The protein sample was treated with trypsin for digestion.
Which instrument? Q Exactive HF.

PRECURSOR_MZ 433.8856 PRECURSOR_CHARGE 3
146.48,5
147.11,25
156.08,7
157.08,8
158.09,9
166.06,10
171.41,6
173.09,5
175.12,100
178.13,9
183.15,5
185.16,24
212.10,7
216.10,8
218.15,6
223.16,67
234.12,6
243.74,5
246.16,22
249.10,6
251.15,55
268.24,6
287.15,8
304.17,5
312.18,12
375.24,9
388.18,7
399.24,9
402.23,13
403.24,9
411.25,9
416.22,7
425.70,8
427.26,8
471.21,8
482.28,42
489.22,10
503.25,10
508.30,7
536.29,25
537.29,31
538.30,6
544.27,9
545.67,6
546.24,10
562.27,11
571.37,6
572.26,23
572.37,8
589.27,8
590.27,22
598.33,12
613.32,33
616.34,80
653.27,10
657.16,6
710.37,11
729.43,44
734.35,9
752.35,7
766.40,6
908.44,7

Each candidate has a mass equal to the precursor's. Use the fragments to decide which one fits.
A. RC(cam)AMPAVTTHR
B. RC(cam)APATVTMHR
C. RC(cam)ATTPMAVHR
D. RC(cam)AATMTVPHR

Selected: C, RC(cam)ATTPMAVHR. The counts of b and y ions that match are 3 for A, 4 for B, 9 for C and 4 for D.

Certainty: very strong, 99%
Fragment annotation: 158.09 (y1-NH3) | 175.12 (y1) | 312.18 (y2) | 388.18 (b3) | 411.25 (y3) | 471.21 (b4-H2O) | 482.28 (y4) | 489.22 (b4) | 562.27 (a5) | 572.26 (b5-H2O) | 590.27 (b5) | 613.32 (y5) | 710.37 (y6)